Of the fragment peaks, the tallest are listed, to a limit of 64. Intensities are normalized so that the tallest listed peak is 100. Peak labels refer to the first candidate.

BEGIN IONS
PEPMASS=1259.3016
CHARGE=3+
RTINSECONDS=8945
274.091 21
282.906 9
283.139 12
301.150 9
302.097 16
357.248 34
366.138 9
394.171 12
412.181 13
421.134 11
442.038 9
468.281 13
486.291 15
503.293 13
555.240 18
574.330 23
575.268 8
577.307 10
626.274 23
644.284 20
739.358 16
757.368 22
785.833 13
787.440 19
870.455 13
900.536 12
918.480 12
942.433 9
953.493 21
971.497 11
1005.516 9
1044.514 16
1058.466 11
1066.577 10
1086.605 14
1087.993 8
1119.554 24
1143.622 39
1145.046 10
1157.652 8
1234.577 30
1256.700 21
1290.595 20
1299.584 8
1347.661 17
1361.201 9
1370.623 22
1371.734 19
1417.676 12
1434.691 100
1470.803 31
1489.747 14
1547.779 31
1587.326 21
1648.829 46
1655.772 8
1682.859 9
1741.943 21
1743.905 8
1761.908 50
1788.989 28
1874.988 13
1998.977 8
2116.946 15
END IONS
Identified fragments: internal-DGK at 301.15, internal-EDG at 302.10, y3 at 357.25, y4-H2O at 468.28, y4 at 486.29, y8 at 900.54, y10 at 1086.61, b20-H2O 2+ at 1087.99, y11 at 1143.62, b21-NH3 2+ at 1145.05, y12 at 1256.70, b11 at 1290.60, b12-NH3 at 1370.62, y13 at 1371.73, y14 at 1470.80, y30 2+ at 1587.33, y17 at 1741.94
Best match: [Acetyl]-MEDGKPVWAPHPSDGFQLGTIVDIGADSLTIEPLK (fairly confident, 85%); alternatively MEDGK[Acetyl]PVWAPHPSDGFQLGTIVDIGADSLTIEPLK (doubtful, 5%)
Calculated monoisotopic mass: 3774.8815 Da; Backbone bonds with an ion: 11 of 34; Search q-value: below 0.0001; Protein: Unconventional myosin-VI (MYO6, A0A671USU8); Taxon: Sparus aurata; Neutral mass: 3774.883 Da; Residues the ladder does not order: M1-K5, P6-H11, P12-L18, G19-I21, A26-D27, S28-I31, P33-K35

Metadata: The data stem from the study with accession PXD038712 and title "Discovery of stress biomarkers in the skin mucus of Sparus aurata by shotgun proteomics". The sample was taken from Sparus aurata. Experimental condition: material: skin mucus; treatment: hypoxia. The proteins were cleaved with trypsin. MS instrument: Q Exactive.